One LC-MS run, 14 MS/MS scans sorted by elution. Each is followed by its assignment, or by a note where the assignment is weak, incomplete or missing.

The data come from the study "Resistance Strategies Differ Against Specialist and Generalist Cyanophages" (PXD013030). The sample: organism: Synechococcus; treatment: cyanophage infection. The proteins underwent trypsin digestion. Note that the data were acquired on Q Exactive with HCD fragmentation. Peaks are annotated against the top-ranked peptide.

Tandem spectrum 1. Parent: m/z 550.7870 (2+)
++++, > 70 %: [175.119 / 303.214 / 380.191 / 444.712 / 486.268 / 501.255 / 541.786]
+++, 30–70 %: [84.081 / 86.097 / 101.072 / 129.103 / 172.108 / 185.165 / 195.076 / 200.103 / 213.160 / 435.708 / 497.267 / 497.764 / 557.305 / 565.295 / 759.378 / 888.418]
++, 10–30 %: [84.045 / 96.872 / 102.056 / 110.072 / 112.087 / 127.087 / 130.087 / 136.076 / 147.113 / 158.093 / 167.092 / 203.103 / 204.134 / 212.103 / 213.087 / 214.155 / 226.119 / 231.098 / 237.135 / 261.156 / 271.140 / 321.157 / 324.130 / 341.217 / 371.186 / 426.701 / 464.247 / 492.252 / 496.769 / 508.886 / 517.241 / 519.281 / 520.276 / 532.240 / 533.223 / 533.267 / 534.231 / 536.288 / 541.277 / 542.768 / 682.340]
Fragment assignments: y1 = 175.119 | y4 = 464.247 | y5 = 565.295 | y6 = 759.378 | y6²⁺ = 380.191 | y7 = 888.418 | y7²⁺ = 444.712 | y8²⁺ = 501.255 | b2 = 213.160 | b4 = 536.288 | y1-NH3 = 158.093 | y6-H2O²⁺ = 371.186 | y7-H2O²⁺ = 435.708 | y8-H2O²⁺ = 492.252 | a2 = 185.165 | parent-H2O²⁺ = 541.786 | int. TT = 203.103 | int. EH[+57.0215] = 324.130 | Imm-E-H2O = 84.045 | Imm-L/I = 86.097 | Imm-E = 102.056 | Imm-H = 110.072 | Imm-R-NH3 = 112.087
Peptide: VLEH[+57.0215]TTTSR
Conf.: 0.75

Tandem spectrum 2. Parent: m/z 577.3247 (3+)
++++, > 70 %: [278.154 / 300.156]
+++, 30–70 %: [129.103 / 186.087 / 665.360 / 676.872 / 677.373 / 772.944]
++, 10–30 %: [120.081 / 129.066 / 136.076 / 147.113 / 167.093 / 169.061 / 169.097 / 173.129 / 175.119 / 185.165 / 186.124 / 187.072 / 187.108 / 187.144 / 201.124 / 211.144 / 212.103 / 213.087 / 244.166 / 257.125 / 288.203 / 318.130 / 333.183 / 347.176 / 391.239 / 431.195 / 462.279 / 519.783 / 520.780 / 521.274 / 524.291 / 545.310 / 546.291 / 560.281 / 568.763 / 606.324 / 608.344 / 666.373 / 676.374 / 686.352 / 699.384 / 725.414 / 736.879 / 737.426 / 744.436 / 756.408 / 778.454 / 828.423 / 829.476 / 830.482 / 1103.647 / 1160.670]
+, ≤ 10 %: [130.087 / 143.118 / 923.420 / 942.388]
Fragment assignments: y1 = 147.113 | y4 = 608.344 | y5 = 665.360 | y5²⁺ = 333.183 | y6 = 778.454 | y10 = 1160.670 | y13²⁺ = 737.426 | y14²⁺ = 772.944 | b2 = 186.087 | b3 = 257.125 | y1-H2O = 129.103 | y1-NH3 = 130.087 | b2-NH3 = 169.061 | int. IGE = 300.156 | Imm-F = 120.081
Peptide: GQAGQKPALTIGEFK[+57.0215]K
Conf.: 0.30
Not ruled out: GQAGQKPALTIGE[+57.0215]FKK, 0.10

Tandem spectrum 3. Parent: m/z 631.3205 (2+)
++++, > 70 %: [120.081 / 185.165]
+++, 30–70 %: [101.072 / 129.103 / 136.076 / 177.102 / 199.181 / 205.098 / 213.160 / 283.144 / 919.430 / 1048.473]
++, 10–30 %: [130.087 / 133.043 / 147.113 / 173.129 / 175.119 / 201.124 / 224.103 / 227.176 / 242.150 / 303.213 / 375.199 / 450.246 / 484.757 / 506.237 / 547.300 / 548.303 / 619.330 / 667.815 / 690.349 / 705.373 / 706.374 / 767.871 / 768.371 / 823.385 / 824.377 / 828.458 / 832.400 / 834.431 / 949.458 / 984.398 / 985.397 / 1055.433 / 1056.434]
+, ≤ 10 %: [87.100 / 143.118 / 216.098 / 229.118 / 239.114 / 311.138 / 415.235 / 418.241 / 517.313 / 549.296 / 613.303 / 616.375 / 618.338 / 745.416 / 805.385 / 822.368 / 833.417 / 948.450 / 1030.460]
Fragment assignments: y1 = 175.119 | y3 = 375.199 | y4 = 506.237 | y5 = 619.330 | y7 = 805.385 | y9 = 919.430 | y10 = 1048.473 | b2 = 213.160 | y10-H2O = 1030.460 | a2 = 185.165
Peptide: LVEGGDALMAER via the M+1 peak
Conf.: 0.99
Intensity explained: 25%
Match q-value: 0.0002
Residues whose order the peaks leave open: L1-V2, D6-A7, A10-E11

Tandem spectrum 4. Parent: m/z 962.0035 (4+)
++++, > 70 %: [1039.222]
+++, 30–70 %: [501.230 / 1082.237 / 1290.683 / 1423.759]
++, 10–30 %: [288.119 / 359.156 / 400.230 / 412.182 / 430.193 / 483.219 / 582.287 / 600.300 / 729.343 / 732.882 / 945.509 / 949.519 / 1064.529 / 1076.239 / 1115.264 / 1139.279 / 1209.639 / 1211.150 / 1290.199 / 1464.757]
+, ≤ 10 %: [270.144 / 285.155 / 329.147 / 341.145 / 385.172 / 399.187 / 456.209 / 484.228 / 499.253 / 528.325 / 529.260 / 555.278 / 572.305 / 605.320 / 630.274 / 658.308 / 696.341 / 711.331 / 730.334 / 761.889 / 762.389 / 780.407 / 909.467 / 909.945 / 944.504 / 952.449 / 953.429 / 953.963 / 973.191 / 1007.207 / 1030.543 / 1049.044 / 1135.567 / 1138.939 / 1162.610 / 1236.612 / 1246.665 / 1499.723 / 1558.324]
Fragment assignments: y3 = 400.230 | y4 = 528.325 | y11 = 1209.639 | y11²⁺ = 605.320 | y14 = 1464.757 | y14²⁺ = 732.882 | y20²⁺ = 1049.044 | y22²⁺ = 1162.610 | y23²⁺ = 1211.150 | y24²⁺ = 1246.665 | y28²⁺ = 1423.759 | y28³⁺ = 949.519 | y29³⁺ = 973.191 | y31²⁺ = 1558.324 | y31³⁺ = 1039.222 | y32³⁺ = 1082.237 | y33³⁺ = 1115.264 | y34³⁺ = 1138.939 | b3 = 288.119 | b4 = 359.156 | b5 = 430.193 | b6 = 501.230 | b7 = 600.300 | b8 = 729.343 | b4-H2O = 341.145 | b5-H2O = 412.182 | b6-H2O = 483.219 | b7-H2O = 582.287 | b8-H2O = 711.331 | a7 = 572.305 | int. PTA = 270.144 | int. AAAA = 285.155 | int. DAAA = 329.147 | int. EPTA = 399.187 | y34³⁺ M+1 = 1139.279
Peptide: TDAAAAVEPTAPAVSAPVKPTVSFTPASPSSSSHVKPQR via the M+1 peak
Conf.: 0.90
Intensity explained: 72%
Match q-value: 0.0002
Residues whose order the peaks leave open: T1-A3, P9-T10, P12-S15, V18-K19, P20-T25, P26-S28, P29-V35, P37-R39

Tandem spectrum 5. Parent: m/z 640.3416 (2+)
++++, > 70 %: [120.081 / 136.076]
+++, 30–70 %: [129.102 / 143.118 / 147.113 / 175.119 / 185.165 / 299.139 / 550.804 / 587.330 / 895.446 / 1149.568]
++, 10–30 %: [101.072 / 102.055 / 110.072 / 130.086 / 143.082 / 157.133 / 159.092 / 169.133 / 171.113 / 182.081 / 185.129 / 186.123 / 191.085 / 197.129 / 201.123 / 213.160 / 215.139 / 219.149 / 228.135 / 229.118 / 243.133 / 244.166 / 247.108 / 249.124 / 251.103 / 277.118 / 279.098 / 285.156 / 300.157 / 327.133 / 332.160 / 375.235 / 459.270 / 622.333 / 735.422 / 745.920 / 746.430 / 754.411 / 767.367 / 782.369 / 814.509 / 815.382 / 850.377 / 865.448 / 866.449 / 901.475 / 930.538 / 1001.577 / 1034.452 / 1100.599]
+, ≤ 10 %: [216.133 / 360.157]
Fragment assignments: y1 = 175.119 | y4 = 459.270 | y5 = 622.333 | y6 = 735.422 | y7 = 895.446 | b2 = 171.113 | b3 = 285.156 | a2 = 143.118 | Imm-Y = 136.076
Peptide: GINVC[+57.0215]IYGLNR via the M+1 peak
Conf.: 0.90
Intensity explained: 24%
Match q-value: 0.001
Residues whose order the peaks leave open: G1-I2, G8-N10

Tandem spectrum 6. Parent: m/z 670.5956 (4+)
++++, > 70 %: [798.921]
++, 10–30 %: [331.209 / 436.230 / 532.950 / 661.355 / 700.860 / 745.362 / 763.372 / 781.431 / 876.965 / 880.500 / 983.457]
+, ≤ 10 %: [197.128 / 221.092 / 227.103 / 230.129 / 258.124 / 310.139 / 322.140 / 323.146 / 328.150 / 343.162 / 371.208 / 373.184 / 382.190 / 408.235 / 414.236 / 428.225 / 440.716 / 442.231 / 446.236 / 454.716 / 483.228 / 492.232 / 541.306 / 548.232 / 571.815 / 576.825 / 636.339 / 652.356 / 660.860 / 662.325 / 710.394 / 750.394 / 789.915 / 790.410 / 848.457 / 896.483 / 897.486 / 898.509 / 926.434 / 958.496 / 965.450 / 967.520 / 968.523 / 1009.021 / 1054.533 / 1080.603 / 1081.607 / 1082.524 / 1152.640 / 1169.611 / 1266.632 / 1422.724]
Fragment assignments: y3 = 331.209 | y4 = 446.236 | y10²⁺ = 571.815 | y11²⁺ = 636.339 | y12²⁺ = 700.860 | y13²⁺ = 750.394 | y14²⁺ = 798.921 | y14³⁺ = 532.950 | y15²⁺ = 848.457 | y16²⁺ = 876.965 | y17²⁺ = 958.496 | y18²⁺ = 1009.021 | b4 = 323.146 | b5 = 436.230 | b7 = 662.325 | b8 = 763.372 | b8²⁺ = 382.190 | b9 = 926.434 | b10 = 983.457 | b10²⁺ = 492.232 | b11 = 1082.524 | y4-H2O = 428.225 | y14-H2O²⁺ = 789.915 | y14-NH3²⁺ = 790.410 | y21-H2O²⁺ = 1169.611 | b8-H2O = 745.362 | b8-H2O²⁺ = 373.184 | b9-H2O²⁺ = 454.716 | b10-H2O = 965.450 | b10-H2O²⁺ = 483.228 | a5 = 408.235 | a11 = 1054.533 | int. VP = 197.128 | int. YG = 221.092 | int. PE = 227.103 | int. PET-H2O = 310.139 | int. TYG = 322.140 | int. PET = 328.150 | int. PETYG = 548.232
Peptide: HGGAIPETYGVPVEEIQEGIRN[+0.9840]GVR via the M+1 peak
Conf.: 0.90
Intensity explained: 73%
Residues whose order the peaks leave open: H1-A4, P6-E7, I16-R21, G23-R25

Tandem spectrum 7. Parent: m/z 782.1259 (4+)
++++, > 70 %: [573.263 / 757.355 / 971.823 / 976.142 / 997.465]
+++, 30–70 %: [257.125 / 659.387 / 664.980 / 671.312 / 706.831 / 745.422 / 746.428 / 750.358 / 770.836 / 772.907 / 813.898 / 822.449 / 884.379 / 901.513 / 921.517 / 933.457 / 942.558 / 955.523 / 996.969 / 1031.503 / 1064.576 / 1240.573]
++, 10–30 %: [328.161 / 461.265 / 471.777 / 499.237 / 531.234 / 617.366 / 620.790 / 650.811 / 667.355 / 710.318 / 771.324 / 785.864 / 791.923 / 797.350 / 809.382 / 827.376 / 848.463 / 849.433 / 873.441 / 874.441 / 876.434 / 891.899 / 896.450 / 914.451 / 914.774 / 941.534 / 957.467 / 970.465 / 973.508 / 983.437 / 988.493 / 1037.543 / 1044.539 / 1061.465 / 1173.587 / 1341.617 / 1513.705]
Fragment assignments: -
Peptide: no peptide assigned

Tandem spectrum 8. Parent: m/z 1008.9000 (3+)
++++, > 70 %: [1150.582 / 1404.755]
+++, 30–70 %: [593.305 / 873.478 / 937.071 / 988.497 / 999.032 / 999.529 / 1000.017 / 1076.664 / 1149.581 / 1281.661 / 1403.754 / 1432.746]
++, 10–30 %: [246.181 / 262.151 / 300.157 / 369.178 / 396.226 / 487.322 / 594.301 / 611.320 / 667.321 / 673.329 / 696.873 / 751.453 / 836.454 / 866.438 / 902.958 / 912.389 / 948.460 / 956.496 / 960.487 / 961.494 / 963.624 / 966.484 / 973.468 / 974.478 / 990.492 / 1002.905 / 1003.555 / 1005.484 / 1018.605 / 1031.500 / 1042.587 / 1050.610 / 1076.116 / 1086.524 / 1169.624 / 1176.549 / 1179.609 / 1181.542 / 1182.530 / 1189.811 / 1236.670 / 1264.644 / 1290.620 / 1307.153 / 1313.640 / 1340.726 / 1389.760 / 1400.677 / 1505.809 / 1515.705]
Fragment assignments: y2 = 246.181 | y5 = 487.322 | y9 = 873.478 | y10 = 988.497 | y12 = 1264.644 | y13²⁺ = 696.873 | b7 = 751.453 | b19²⁺ = 937.071 | b20²⁺ = 1018.605 | b21²⁺ = 1076.116 | b28²⁺ = 1389.760 | y27-H2O²⁺ = 1340.726 | parent-NH3³⁺ = 1002.905
Peptide: VLLGRPDVLIIGVGGGDKIYN[+0.9840]GEEAAAVVK via the M+1 peak
Conf.: 0.40

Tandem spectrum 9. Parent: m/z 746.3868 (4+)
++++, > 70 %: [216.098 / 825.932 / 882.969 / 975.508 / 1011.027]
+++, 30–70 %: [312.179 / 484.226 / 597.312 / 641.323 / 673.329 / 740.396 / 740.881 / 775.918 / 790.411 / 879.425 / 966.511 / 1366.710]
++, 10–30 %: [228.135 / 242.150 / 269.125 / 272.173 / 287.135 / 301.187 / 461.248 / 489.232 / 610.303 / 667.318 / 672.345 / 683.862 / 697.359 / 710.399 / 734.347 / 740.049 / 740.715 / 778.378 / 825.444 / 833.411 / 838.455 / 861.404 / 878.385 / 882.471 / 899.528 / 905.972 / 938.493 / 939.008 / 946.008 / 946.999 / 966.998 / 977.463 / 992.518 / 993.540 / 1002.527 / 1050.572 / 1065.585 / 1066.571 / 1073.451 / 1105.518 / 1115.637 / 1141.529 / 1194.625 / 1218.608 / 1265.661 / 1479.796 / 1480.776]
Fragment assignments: y3 = 301.187 | y6 = 641.323 | y7 = 778.378 | y8 = 879.425 | y9 = 992.518 | y13²⁺ = 697.359 | y14²⁺ = 740.881 | y15²⁺ = 790.411 | y16²⁺ = 825.932 | y17²⁺ = 882.471 | y18²⁺ = 939.008 | b8 = 878.385 | b9 = 977.463 | b10 = 1105.518 | b11 = 1218.608 | y9-NH3 = 975.508 | y17²⁺ M+1 = 882.969
Peptide: LEQDYGTAVQLLAVSSNSLITHPQDGPK via the M+1 peak
Conf.: 0.90
Intensity explained: 34%
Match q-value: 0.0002
Residues whose order the peaks leave open: L1-A8, S16-L19, P23-D25, G26-K28

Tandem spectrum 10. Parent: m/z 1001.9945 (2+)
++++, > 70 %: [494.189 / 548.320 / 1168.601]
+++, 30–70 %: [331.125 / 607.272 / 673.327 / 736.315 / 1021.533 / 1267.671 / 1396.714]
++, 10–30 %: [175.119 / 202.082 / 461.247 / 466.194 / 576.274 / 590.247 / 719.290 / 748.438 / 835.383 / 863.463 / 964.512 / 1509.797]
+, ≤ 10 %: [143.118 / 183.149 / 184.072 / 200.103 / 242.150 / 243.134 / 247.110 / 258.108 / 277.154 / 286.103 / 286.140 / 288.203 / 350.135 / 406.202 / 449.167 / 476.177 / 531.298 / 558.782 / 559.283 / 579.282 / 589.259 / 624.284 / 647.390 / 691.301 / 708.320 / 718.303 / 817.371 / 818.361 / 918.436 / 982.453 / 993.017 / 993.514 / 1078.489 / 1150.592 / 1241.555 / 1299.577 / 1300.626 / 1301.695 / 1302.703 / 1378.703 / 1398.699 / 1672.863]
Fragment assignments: y1 = 175.119 | y2 = 288.203 | y4 = 548.320 | y5 = 647.390 | y6 = 748.438 | y7 = 863.463 | y8 = 964.512 | y9 = 1021.533 | y10 = 1168.601 | y11 = 1267.671 | y12 = 1396.714 | y13 = 1509.797 | y14 = 1672.863 | b2 = 202.082 | b3 = 331.125 | b4 = 494.189 | b5 = 607.272 | b6 = 736.315 | b7 = 835.383 | b8 = 982.453 | y4-NH3 = 531.298 | y10-H2O = 1150.592 | y12-H2O = 1378.703 | b2-H2O = 184.072 | b4-H2O = 476.177 | b5-H2O = 589.259 | b6-H2O = 718.303 | b7-H2O = 817.371 | a4 = 466.194 | a5 = 579.282 | a6 = 708.320 | int. LE = 243.134 | int. YL = 277.154 | int. GEY = 350.135
Peptide: [+57.0215]-SGEYLEVFGTDTVPYLR
Conf.: 0.40

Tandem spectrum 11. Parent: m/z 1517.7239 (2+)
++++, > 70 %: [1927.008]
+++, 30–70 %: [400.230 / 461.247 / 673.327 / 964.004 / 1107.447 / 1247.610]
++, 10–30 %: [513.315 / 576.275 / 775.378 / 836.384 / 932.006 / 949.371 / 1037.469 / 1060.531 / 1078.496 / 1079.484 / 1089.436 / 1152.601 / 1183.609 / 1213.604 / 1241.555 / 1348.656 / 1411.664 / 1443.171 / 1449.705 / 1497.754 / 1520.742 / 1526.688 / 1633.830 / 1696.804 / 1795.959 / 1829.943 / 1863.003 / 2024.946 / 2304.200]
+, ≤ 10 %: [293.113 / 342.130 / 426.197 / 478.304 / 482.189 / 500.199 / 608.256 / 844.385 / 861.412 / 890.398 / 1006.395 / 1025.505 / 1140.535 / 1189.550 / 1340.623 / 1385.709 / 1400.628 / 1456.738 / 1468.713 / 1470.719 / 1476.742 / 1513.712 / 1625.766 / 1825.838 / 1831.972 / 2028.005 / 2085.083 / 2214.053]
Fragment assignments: y3 = 400.230 | y4 = 513.315 | y6 = 775.378 | y7 = 890.398 | y8 = 1037.469 | y10 = 1247.610 | y11 = 1348.656 | y12 = 1449.705 | y13 = 1520.742 | y14 = 1633.830 | y16 = 1829.943 | y17 = 1927.008 | y17²⁺ = 964.004 | y19 = 2085.083 | y22²⁺ = 1213.604 | b2 = 293.113 | b5 = 608.256 | b8 = 949.371 | b9 = 1006.395 | b10 = 1107.447 | b13 = 1400.628 | b14 = 1513.712 | y10-CH4SO = 1183.609 | y12-CH4SO = 1385.709 | y13-CH4SO = 1456.738 | y17-CH4SO = 1863.003 | y17-CH4SO²⁺ = 932.006 | b10-H2O = 1089.436 | int. PDE = 342.130 | int. PPVLA = 478.304 | int. PDEGT = 500.199
Peptide: YELSDPDEGTPPVLATTPIFDM[+15.9949]DLPQR via the M+1 peak
Conf.: 0.99
Intensity explained: 60%
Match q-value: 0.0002
Residues whose order the peaks leave open: Y1-E2, L3-D5, P6-E8, P12-V13, P18-I19, M22-D23, P25-R27

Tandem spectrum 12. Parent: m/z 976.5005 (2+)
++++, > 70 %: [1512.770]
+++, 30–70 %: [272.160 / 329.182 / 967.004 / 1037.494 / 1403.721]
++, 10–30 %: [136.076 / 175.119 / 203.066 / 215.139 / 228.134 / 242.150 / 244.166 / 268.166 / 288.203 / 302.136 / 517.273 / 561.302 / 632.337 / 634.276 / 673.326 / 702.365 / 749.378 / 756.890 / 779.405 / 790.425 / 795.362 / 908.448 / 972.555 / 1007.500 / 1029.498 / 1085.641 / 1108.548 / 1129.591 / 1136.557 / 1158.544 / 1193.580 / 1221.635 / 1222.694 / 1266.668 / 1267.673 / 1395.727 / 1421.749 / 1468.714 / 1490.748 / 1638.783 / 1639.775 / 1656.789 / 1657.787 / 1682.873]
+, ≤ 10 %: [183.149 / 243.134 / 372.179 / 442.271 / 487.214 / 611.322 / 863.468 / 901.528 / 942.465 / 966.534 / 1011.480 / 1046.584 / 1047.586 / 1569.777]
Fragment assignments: y1 = 175.119 | y6 = 749.378 | y9 = 1046.584 | y11 = 1266.668 | a3 = 272.160 | parent-NH3²⁺ = 967.004 | Imm-Y = 136.076 | y9 M+1 = 1047.586 | y11 M+1 = 1267.673
Peptide: GELQQQGYALLC[+57.0215]VAFPR via the M+2 peak
Conf.: 0.25
Not ruled out: GELQQQ[+0.9840]GYALLC[+57.0215]VAFPR via the M+1 peak, 0.15; SDQLERFTHAHRDLAR, 0.05

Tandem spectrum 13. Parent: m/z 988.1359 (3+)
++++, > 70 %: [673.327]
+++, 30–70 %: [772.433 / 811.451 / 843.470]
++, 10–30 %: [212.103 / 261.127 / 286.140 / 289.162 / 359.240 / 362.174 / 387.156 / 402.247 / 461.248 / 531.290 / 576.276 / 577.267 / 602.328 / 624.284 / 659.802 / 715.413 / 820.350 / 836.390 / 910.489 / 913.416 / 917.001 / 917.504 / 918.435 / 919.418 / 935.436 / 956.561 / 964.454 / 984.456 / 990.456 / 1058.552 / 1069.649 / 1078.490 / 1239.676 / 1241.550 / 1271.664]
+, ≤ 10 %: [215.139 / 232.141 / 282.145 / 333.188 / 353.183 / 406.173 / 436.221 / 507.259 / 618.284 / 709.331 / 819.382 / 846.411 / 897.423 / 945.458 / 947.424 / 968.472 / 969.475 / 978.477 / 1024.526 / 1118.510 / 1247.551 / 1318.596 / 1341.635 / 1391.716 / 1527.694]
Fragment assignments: y2 = 289.162 | y3 = 402.247 | y4 = 531.290 | y5 = 602.328 | y6 = 715.413 | y7 = 772.433 | y8 = 843.470 | y9 = 956.561 | y10 = 1069.649 | y18²⁺ = 969.475 | b2 = 261.127 | b3 = 362.174 | b7 = 897.423 | b8 = 968.472
Peptide: M[+15.9949]ITYC[+57.0215]LVAGGTGPM[+31.9898]DDYLIAGLAEINR
Conf.: 0.80

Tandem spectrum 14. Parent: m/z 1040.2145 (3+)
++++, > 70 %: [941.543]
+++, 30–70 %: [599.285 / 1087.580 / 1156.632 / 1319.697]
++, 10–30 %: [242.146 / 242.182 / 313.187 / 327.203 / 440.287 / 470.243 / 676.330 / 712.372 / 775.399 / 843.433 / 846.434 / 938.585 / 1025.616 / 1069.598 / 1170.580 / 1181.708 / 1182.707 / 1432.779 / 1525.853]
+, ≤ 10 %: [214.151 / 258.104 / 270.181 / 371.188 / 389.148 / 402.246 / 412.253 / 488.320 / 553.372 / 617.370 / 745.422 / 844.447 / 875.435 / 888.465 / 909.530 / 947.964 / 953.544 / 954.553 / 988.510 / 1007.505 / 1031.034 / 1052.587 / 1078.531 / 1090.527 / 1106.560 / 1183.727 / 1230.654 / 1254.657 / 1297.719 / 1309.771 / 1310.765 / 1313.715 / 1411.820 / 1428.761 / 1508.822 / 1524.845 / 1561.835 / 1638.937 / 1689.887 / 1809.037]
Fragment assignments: y4 = 488.320 | y6 = 745.422 | y8 = 941.543 | y9 = 1069.598 | y10 = 1156.632 | y11 = 1319.697 | y12 = 1432.779 | y13 = 1561.835 | y14 = 1689.887 | b5 = 412.253 | int. MQE = 389.148 | int. PLMQ = 470.243 | int. PLMQE = 599.285 | int. PLMQEI = 712.372
Peptide: IAAVGK[+58.0055]DEFVPLMQEIYSQPVQESLIR
Conf.: 0.35